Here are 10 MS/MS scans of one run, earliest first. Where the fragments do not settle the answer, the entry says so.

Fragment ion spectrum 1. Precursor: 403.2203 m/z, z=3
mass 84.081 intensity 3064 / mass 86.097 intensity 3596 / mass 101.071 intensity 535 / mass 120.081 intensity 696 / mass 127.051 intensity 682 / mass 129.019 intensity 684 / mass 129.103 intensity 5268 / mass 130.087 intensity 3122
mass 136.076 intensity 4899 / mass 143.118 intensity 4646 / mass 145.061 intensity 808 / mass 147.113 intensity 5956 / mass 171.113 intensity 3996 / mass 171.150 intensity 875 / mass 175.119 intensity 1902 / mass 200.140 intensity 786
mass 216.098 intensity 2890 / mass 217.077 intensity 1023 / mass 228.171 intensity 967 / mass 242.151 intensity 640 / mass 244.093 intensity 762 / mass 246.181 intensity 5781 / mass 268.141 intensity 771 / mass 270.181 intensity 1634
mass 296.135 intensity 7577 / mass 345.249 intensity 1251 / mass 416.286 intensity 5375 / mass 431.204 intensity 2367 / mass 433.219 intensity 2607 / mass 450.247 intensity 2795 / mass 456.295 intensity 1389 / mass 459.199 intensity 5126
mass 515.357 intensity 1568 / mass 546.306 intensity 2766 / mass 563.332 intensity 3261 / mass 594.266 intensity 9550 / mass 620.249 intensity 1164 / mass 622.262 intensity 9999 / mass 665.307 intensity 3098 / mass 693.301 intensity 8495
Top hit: (+57.02)-THYYAVAVVK
Estimated confidence: 55%
Runners-up: TH(+57.02)YYAVAVVK (20%); something else (25%)
Same sequence; the site is what is uncertain.
Observed mass: 1206.639 Da
Matched peaks, taking the likeliest candidate:
84.08  Imm-K-NH3
129.10  y1-H2O+
130.09  y1-NH3+
136.08  Imm-Y
143.12  internal AV-CO
147.11  y1+
171.11  internal AV
228.17  y2-H2O+
242.15  internal AVA
246.18  y2+
268.14  a2+
270.18  internal VAV
296.14  b2+
345.25  y3+
416.29  y4+
431.20  a3+
459.20  b3+
515.36  y5+
594.27  a4+
622.26  b4+
665.31  a5+
693.30  b5+

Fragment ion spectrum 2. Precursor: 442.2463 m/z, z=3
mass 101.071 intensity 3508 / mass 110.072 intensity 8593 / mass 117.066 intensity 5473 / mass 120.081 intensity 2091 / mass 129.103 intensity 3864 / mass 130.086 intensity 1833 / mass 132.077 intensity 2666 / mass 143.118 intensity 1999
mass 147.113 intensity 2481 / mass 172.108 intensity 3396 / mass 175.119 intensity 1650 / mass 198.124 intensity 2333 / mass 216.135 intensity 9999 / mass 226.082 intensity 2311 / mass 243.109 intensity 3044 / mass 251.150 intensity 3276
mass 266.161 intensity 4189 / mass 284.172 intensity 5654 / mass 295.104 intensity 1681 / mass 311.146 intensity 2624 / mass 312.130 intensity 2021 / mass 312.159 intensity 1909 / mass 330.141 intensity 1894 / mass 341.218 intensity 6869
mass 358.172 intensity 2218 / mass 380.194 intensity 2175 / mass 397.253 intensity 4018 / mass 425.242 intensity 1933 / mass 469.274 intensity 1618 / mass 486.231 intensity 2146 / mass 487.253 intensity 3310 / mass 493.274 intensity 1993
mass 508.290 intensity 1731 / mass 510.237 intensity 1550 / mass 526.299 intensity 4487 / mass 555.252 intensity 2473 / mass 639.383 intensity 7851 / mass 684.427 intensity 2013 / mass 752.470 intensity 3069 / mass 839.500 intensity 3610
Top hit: (+57.02)-SVNQSLLELHK
Estimated confidence: 75%
Runners-up: something else (25%)
Observed mass: 1323.717 Da
Matched peaks:
101.07  Imm-Q
110.07  Imm-H
117.07  a1+
129.10  y1-H2O+
130.09  y1-NH3+
147.11  y1+
216.14  a2+
243.11  internal NQ
251.15  internal LH
266.16  y2-H2O+
284.17  y2+
312.13  internal NQS-H2O
330.14  internal NQS
358.17  b3+
380.19  internal ELH
397.25  y3+
486.23  b4+
493.27  internal LELH
508.29  y4-H2O+
526.30  y4+
555.25  b5-H2O+
639.38  y5+
752.47  y6+
839.50  y7+

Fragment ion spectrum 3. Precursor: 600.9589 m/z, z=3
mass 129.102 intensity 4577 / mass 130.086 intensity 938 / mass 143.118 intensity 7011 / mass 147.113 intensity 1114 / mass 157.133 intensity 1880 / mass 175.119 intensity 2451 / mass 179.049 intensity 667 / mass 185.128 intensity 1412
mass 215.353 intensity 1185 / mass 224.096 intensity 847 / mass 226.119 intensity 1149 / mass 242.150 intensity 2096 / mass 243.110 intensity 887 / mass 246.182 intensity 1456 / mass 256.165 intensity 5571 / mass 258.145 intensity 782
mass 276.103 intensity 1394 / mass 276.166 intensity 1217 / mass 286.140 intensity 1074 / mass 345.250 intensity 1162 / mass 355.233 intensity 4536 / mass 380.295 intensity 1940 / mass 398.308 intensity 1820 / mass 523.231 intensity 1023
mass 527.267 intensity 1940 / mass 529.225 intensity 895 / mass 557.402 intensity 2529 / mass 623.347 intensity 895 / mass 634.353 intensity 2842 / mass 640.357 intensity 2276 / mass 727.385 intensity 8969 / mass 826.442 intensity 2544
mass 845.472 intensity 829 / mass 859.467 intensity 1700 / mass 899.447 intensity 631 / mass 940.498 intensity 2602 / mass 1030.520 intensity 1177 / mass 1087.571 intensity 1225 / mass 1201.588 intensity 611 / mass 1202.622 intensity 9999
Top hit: (+57.02)-LDDQANFNVSLTNHR
Estimated confidence: 70%
Runners-up: something else (30%)
Observed mass: 1799.855 Da
Matched peaks:
143.12  a1+
175.12  y1+
258.15  a2+
286.14  b2+
527.27  y4+
529.23  b4+
640.36  y5+
727.39  y6+
826.44  y7+
940.50  y8+
1087.57  y9+

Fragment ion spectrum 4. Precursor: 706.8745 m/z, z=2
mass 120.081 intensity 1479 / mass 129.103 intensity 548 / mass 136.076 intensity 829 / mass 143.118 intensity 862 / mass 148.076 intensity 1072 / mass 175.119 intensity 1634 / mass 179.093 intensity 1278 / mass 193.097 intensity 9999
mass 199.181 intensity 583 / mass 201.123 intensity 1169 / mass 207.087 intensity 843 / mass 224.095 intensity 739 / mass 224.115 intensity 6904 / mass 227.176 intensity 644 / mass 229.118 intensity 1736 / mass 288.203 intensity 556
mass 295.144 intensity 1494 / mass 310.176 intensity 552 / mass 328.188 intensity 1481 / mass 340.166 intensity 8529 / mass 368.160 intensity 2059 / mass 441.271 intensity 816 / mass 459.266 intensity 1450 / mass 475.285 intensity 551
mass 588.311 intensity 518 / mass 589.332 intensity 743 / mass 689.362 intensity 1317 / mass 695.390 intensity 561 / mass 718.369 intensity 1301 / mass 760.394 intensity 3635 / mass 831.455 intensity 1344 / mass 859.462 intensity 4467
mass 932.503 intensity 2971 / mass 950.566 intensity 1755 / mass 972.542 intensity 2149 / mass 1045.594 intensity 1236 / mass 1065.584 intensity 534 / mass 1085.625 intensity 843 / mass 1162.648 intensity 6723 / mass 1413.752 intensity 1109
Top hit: (+57.02)-YFLTLENTAGVK
Estimated confidence: 65%
Runners-up: something else (35%)
Observed mass: 1411.734 Da
Matched peaks:
120.08  Imm-F
129.10  y1-H2O+
136.08  Imm-Y
193.10  a1+
340.17  a2+
368.16  b2+
475.29  y5+
588.31  y11-NH3++
589.33  y6+
695.39  b5+
718.37  y7+
831.46  y8+
932.50  y9+
1045.59  y10+

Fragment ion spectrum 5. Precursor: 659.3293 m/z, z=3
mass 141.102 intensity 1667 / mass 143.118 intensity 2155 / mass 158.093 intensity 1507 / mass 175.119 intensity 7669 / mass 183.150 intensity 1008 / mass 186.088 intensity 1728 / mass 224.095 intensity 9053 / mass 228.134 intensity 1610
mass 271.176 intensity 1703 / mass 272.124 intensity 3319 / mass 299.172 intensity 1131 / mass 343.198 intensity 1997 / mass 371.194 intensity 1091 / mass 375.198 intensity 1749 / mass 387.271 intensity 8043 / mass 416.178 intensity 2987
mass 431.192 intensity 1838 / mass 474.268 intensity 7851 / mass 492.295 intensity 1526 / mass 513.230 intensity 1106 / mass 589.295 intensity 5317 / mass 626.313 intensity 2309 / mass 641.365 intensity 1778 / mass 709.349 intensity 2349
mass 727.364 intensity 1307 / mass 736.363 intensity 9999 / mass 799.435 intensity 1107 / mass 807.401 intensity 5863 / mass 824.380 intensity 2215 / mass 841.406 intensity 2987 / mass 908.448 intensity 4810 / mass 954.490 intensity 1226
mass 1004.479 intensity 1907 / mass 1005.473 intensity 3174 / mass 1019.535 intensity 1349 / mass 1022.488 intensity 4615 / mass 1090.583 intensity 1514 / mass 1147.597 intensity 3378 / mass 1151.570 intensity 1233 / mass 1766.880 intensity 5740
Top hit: (+57.02)-KDDPLTNLNTAFDVAER
Estimated confidence: 70%
Runners-up: something else (30%)
Observed mass: 1974.966 Da
Matched peaks:
158.09  y1-NH3+
175.12  y1+
228.13  internal NL
375.20  y3+
416.18  b3+
474.27  y4+
513.23  b4+
589.30  y5+
626.31  b5+
709.35  b6-H2O+
727.36  b6+
736.36  y6+
807.40  y7+
824.38  b7-NH3+
841.41  b7+
908.45  y8+
954.49  b8+
1004.48  y9-H2O+
1005.47  y9-NH3+
1022.49  y9+
1151.57  b10-H2O+

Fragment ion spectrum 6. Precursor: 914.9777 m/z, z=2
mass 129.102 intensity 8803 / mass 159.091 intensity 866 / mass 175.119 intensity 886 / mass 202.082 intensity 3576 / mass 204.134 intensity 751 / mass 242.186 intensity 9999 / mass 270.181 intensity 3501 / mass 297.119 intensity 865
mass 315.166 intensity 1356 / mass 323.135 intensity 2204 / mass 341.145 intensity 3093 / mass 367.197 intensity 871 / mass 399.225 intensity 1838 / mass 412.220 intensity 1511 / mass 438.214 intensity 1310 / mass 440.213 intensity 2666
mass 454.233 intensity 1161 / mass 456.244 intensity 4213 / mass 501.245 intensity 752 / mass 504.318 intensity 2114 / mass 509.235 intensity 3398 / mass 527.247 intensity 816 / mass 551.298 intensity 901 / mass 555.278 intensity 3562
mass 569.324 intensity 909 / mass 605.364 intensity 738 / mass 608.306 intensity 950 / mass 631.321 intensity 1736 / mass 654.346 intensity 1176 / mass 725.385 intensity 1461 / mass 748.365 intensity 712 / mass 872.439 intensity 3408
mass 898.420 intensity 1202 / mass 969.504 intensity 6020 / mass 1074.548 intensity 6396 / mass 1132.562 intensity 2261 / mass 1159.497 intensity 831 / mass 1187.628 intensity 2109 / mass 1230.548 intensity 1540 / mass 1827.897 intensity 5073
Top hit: (+57.02)-VLEGLQYPFAVTSYGK
Estimated confidence: 75%
Runners-up: something else (25%)
Observed mass: 1827.941 Da
Matched peaks:
129.10  a1+
204.13  y2+
242.19  a2+
270.18  b2+
367.20  y3+
399.23  b3+
454.23  y4+
456.24  b4+
555.28  y5+
569.32  b5+
654.35  y6+
725.39  y7+
969.50  y9+
1132.56  y10+

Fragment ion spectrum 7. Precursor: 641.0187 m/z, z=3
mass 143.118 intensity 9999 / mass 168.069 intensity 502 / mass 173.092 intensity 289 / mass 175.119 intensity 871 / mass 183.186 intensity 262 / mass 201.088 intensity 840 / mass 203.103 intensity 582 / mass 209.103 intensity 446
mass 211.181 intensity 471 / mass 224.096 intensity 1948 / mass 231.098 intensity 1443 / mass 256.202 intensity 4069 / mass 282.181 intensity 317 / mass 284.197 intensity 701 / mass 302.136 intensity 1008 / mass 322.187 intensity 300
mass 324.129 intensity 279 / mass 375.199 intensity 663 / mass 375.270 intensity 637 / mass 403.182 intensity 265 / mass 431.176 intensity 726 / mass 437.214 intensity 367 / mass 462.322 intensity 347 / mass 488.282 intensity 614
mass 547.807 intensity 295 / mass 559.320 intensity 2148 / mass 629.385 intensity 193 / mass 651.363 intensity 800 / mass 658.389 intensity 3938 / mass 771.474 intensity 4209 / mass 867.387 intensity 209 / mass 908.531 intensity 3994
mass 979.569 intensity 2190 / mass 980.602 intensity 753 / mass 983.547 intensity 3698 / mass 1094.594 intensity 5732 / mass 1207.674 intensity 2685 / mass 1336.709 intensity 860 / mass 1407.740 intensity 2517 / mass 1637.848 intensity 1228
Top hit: (+57.02)-ILTEAEIDAHLVALAER
Estimated confidence: 65%
Runners-up: something else (35%)
Observed mass: 1920.034 Da
Matched peaks:
143.12  a1+
173.09  internal EA-CO
175.12  y1+
201.09  internal EA
203.10  internal TE-CO
209.10  internal AH
231.10  internal TE
256.20  a2+
284.20  b2+
302.14  internal TEA
322.19  internal AHL
324.13  internal DAH
375.20  y3+
431.18  internal TEAE
437.21  internal IDAH
488.28  y4+
547.81  y10++
559.32  y5+
658.39  y6+
771.47  y7+
908.53  y8+
979.57  y9+
1094.59  y10+
1207.67  y11+
1637.85  y15+

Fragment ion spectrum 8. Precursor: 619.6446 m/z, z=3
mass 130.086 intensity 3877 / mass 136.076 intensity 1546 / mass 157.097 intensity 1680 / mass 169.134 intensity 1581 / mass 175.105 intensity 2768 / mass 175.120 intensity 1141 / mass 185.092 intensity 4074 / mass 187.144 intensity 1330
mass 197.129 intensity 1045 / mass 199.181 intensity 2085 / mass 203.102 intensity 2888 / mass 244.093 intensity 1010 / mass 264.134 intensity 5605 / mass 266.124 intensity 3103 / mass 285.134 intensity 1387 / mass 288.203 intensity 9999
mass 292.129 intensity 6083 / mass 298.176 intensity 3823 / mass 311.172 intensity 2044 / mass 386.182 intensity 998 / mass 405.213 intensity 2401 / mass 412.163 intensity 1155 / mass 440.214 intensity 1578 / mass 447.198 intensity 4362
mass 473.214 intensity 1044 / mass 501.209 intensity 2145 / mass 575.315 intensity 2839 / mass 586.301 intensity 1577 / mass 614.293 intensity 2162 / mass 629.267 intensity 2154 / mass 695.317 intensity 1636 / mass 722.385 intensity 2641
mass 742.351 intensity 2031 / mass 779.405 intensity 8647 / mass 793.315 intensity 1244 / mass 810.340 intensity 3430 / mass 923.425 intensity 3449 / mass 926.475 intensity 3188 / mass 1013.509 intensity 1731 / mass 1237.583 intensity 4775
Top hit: (+57.02)-AYLPVNESFGFTADLR
Estimated confidence: 70%
Runners-up: something else (30%)
Observed mass: 1855.912 Da
Matched peaks:
136.08  Imm-Y
169.13  internal PV-CO
175.12  y1+
197.13  internal PV
244.09  internal NE
264.13  a2+
288.20  y2+
292.13  b2+
311.17  internal PVN
405.21  b3+
440.21  internal PVNE
575.32  y5+
722.39  y6+
779.41  y7+
926.48  y8+
1013.51  y9+

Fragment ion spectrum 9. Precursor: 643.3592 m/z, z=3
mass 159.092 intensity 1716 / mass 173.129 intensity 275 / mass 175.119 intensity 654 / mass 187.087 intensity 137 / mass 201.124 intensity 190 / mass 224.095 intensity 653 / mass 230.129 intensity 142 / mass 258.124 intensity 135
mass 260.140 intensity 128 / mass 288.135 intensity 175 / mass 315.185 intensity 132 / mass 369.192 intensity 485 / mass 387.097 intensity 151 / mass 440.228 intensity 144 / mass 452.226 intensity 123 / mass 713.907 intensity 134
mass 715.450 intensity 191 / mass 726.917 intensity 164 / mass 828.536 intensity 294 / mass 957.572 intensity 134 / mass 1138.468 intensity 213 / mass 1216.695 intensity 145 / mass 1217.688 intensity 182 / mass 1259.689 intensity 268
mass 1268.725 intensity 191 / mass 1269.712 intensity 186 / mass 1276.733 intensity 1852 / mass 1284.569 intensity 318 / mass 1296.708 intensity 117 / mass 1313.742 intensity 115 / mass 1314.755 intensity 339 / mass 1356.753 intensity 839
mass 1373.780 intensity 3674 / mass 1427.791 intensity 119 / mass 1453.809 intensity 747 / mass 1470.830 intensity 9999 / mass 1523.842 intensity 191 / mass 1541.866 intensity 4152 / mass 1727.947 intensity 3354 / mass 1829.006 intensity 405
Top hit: VTWAPPPSIELTNLLVR plus a sodium ion in place of a proton (+21.982 Da), site not determined
Estimated confidence: 90%
Runners-up: nothing close
Observed mass: 1927.056 Da
Matched peaks:
159.09  Imm-W
173.13  a2+
175.12  y1+
201.12  b2+
230.13  internal WA-CO
258.12  internal WA
260.14  internal TW-CO
288.14  internal TW
369.19  b3-H2O+
440.23  b4-H2O+
452.23  internal WAPP
715.45  y6+
726.92  y13-H2O++
828.54  y7+
1259.69  y11-NH3+
1276.73  y11+
1356.75  y12-NH3+
1373.78  y12+
1453.81  y13-NH3+
1470.83  y13+
1541.87  y14+
1727.95  y15+
1829.01  y16+

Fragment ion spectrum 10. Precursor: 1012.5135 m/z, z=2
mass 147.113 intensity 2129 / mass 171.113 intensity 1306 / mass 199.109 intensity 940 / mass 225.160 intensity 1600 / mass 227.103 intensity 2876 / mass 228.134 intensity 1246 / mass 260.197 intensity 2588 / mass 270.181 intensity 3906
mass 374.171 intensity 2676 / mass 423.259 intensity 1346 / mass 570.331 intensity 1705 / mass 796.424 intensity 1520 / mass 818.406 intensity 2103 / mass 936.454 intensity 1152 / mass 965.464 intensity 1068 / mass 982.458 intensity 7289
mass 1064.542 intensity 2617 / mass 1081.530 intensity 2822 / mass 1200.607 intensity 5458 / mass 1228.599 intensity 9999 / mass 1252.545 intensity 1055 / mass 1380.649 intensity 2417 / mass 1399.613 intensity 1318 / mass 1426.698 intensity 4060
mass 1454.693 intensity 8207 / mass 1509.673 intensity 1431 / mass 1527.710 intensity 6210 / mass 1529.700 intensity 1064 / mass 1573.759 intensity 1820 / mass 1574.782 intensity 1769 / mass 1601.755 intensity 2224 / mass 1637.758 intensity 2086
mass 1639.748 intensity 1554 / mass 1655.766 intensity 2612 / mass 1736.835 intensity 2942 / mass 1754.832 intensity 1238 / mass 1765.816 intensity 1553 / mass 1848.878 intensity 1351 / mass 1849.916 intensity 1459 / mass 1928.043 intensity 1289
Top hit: unassigned
Observed mass: 2023.012 Da

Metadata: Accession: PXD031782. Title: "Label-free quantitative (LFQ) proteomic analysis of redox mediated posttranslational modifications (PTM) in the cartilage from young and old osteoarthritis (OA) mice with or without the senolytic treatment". Sample species: Mus musculus. The peptides come from proteins digested with trypsin. The data come from Q Exactive HF.